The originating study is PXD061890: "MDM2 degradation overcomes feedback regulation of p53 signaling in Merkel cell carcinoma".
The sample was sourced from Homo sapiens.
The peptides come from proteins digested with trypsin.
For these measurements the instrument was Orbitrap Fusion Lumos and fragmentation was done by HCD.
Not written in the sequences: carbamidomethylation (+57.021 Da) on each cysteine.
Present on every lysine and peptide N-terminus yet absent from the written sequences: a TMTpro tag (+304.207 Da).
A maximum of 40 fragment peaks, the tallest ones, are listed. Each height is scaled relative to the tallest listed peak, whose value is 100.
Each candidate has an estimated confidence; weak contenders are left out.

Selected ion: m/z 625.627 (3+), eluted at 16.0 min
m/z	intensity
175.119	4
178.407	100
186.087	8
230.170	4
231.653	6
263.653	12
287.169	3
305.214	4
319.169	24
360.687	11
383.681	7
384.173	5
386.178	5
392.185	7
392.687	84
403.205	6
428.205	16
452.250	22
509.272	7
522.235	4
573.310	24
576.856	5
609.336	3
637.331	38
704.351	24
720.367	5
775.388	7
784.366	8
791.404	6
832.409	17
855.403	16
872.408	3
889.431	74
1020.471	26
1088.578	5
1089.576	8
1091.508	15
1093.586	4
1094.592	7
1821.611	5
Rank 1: M(+15.99)GQM(+15.99)AMGGAMGINNR (prob. 99%)
Modifications: oxidation on M1 and oxidation on M4
Theoretical neutral mass: 1873.8592 Da
Intensity explained: 51%
Bonds covered: 12 of 14
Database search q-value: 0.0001
Source protein: Non-POU domain-containing octamer-binding protein (NONO, Q15233)
Protein positions: 384-398
Organism: Homo sapiens
Fragment ions: 889.431 [y9]; 637.331 [b3]; 1020.471 [y10]; 573.310 [y5]; 704.351 [y6]; 452.250 [b1]; 832.409 [y8]; 855.403 [b5]; 1091.508 [y11]; 784.366 [b4]; 186.087 [internal GQ]; 509.272 [b2]; 775.388 [y7]; 791.404 [b5-CH4SO]; 403.205 [y3]; 386.178 [y3-NH3]; 720.367 [b4-CH4SO]; 175.119 [y1]; 305.214 [intact tag]; 872.408 [y9-NH3]; 609.336 [a3]